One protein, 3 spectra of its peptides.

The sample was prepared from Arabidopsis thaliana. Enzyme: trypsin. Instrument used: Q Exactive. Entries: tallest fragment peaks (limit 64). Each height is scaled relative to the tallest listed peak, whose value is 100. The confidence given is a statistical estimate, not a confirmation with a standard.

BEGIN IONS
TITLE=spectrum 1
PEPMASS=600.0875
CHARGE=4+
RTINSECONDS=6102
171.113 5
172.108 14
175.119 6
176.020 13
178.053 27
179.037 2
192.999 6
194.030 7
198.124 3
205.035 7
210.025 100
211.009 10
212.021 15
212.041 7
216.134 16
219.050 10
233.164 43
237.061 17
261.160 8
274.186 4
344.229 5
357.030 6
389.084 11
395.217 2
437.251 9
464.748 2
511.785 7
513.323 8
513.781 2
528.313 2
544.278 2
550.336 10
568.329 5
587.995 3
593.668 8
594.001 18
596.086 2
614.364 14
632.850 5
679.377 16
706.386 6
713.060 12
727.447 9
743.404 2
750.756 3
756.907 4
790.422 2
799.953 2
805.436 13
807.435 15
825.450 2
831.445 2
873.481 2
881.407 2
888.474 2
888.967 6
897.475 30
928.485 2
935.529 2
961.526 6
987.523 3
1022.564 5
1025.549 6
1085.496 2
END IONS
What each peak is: 175.119 y1 +R, 274.186 y2 +V, 437.251 y3 +Y, 550.336 y4 +L, 679.377 y5 +E, 807.435 y6 +Q, 935.529 y7 +K, 1022.564 y8 +S, 511.785 y8^2, 568.329 y9^2 +L, 632.850 y10^2 +E, 706.386 y11^2 +F, 756.907 y12^2 +T, 805.436 y13^2 +P, 897.475 y15^2 +PS, 961.526 y16^2 +K, 713.060 y18^3 +SK, 750.756 y19^3 +I, 261.160 b2 +FI, 395.217 y6-H2O^2, 888.474 y15-H2O^2, 888.967 y15-NH3^2, 233.164 a2, 344.229 internal-SKK
Assignment: FISKKPSPTFELSKQELYVR - high, 99%

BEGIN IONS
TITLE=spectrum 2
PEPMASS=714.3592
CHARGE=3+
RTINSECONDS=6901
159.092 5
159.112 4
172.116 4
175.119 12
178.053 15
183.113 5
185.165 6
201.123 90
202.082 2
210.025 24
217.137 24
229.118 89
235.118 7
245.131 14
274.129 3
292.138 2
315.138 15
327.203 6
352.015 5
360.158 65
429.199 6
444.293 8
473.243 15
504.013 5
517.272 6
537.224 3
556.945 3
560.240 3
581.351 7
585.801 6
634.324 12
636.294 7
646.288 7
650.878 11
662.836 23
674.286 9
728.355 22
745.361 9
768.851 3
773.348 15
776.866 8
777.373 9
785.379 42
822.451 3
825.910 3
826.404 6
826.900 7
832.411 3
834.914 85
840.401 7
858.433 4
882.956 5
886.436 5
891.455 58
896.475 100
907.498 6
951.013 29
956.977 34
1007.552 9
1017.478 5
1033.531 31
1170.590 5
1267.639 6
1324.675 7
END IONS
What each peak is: 175.119 y1 +R, 444.293 y4 +GVL, 581.351 y5 +H, 896.475 y8 +PSM, 1033.531 y9 +H, 517.272 y9^2, 1170.590 y10 +H, 585.801 y10^2, 1267.639 y11 +P, 634.324 y11^2, 1324.675 y12 +G, 662.836 y12^2, 728.355 y13^2 +M, 785.379 y14^2 +N, 834.914 y15^2 +V, 891.455 y16^2 +I, 956.977 y17^2 +M, 229.118 b2 +DL, 360.158 b3 +M, 473.243 b4 +I, 776.866 y14-NH3^2, 825.910 y15-H2O^2, 826.404 y15-NH3^2, 201.123 a2, 217.137 internal-LM-CO, 235.118 internal-PH, 245.131 internal-LM, 292.138 internal-GPH, 327.203 internal-IVN, 429.199 internal-GPHH, 777.373 y14-NH3^2 iso1, 826.900 y15-NH3^2 iso1
Assignment: DLMIVNMGPHHPSMHGVLR - high, 99%

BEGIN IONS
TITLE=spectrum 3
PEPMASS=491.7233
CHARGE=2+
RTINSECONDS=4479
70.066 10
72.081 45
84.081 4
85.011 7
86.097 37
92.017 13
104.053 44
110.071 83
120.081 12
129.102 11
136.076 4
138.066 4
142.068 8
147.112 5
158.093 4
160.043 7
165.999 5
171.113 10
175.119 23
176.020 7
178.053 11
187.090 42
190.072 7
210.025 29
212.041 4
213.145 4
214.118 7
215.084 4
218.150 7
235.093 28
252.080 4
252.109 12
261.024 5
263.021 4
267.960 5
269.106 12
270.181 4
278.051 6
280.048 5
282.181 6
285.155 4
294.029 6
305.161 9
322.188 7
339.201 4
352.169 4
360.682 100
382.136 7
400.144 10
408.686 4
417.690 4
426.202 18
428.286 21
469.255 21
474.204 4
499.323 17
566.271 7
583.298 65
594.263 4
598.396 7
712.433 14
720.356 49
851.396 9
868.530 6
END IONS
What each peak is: 175.119 y1 +R, 322.188 y2 +F, 469.255 y3 +F, 583.298 y4 +N, 720.356 y5 +H, 360.682 y5^2, 851.396 y6 +M, 426.202 y6^2, 400.144 b3 +MMH, 158.093 y1-NH3, 305.161 y2-NH3, 566.271 y4-NH3, 352.169 y5-NH3^2, 417.690 y6-NH3^2, 382.136 b3-H2O, 235.093 a2, 252.109 internal-HN, 269.106 internal-MH, 104.053 immonium M, 110.071 immonium H, 120.081 immonium F
Assignment: MMHNFFR - high, 99%
Probable second peptide in the scan: LGVNVAPIAK (2+), giving 147.112 y1, 171.113 b2, 218.150 y2, 270.181 b3, 428.286 y4, 499.323 y5, 712.433 y7, 868.530 y9

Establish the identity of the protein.
NAD(P)H-quinone oxidoreductase subunit H, chloroplastic (ndhH, P56753).

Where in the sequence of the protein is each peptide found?
DLMIVNMGPHHPSMHGVLR (9-27), MMHNFFR (153-159), FISKKPSPTFELSKQELYVR (310-329).

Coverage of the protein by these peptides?
Of 393 residues, they cover 46 (12%).